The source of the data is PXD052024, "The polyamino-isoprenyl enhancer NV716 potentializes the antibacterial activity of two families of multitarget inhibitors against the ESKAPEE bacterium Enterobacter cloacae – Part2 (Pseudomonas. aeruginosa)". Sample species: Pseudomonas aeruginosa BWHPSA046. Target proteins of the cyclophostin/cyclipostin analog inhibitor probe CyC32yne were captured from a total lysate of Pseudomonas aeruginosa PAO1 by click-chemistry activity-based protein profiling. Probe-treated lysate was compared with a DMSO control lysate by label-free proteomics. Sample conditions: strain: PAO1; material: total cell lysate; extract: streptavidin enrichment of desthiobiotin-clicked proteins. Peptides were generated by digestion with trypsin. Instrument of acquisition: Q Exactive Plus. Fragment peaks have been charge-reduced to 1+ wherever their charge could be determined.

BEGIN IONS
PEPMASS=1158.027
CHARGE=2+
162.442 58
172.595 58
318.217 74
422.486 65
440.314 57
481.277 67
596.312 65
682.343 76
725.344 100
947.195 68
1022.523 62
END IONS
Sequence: TSQNSELNNM(+15.99)QDLVEDYK(+43.01)K
Confidence in the match: 0.30
Competing matches: TSQNSELNNM(+15.99)QDLVEDYKK(+43.01) 0.05
Precursor neutral mass: 2314.039 Da
Identified fragments for the first candidate: 318.217 y2, 481.277 y3, 596.312 y4, 725.344 y5